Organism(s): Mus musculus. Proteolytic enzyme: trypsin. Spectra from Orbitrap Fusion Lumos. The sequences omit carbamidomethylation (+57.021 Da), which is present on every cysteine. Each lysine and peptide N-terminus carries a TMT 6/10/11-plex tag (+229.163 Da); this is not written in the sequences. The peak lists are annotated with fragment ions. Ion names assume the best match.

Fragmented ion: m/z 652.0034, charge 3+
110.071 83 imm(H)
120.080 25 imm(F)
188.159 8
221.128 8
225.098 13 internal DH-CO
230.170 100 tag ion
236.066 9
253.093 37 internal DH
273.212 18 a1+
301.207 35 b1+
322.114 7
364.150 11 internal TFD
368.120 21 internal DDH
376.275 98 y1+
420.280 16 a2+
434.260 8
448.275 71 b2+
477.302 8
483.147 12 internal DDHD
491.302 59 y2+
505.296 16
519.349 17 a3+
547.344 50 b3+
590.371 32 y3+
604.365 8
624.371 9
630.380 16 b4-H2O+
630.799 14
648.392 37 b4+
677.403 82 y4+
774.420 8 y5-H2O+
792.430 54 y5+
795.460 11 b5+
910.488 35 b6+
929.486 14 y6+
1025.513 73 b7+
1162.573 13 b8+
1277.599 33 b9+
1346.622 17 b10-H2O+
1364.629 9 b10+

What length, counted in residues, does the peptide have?
13 residues long.

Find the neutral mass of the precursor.
The neutral mass is 1952.988 Da, from (m/z − 1.00728) × 3.

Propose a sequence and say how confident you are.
{"AFVTFDDHDSVDK": "firm, 99%"}

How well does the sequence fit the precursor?
That is an error of -0.1 ppm, since the calculated m/z is 652.0035.